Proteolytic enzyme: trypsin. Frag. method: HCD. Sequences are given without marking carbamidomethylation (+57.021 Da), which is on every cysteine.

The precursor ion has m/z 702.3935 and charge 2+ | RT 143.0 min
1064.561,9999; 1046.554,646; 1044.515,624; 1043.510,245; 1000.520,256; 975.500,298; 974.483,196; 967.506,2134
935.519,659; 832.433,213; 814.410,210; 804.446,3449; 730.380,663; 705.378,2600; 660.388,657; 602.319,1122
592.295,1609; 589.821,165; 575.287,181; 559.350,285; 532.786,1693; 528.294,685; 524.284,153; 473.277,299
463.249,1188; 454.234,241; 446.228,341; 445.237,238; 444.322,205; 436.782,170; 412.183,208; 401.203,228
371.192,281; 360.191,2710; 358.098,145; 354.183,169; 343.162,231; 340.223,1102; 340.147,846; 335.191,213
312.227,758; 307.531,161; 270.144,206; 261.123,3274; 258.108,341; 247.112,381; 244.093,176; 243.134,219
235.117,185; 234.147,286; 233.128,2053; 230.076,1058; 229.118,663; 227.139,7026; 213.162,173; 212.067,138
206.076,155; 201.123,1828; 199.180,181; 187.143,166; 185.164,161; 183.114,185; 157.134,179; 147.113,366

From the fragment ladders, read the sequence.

Charge 2+ and m/z 702.3935 put the neutral mass of the precursor at 1402.772 Da.

We read the y series from the C-terminus, starting from water plus a proton (19.018):
y1 147.113: +128.095 = K
y2 234.147: +87.034 = S
y3 335.191: +101.044 = T
y4 463.249: +128.058 = Q
y5 592.295: +129.046 = E
y6 705.378: +113.083 = L/I
y7 804.446: +99.068 = V
y8 967.506: +163.060 = Y
y9 1064.561: +97.055 = P
Last y ion to whole peptide (MH+): 339.22 = a stretch of undetermined residues

Take a proton (1.007) as the start and read the b series from the N-terminus:
b(n) 227.139: +226.132 = a stretch of undetermined residues
b(n) 340.223: +113.084 = L/I

From these steps alone: [226.132]LPYVLEQTSK. Each L may be isoleucine.

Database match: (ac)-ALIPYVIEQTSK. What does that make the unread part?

(ac)-AL weighs 226.132, for the gap of 226.132.
The whole peptide comes to 1402.771 Da, against 1402.772 measured.

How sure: 0.99
Marked peaks:
147.113,y(1)
227.139,b(2)
233.128,int PY-CO
234.147,y(2)
243.134,int IE
258.108,int EQ
261.123,int PY
312.227,a(3)
335.191,y(3)
340.223,b(3)
360.191,int PYV
371.192,int IEQ
445.237,y(4)-H2O
446.228,y(4)-NH3
463.249,y(4)
473.277,int IPYV
532.786,y(9)²⁺
592.295,y(5)
602.319,int PYVIE
705.378,y(6)
730.380,int PYVIEQ
804.446,y(7)
967.506,y(8)
1046.554,y(9)-H2O
1064.561,y(9)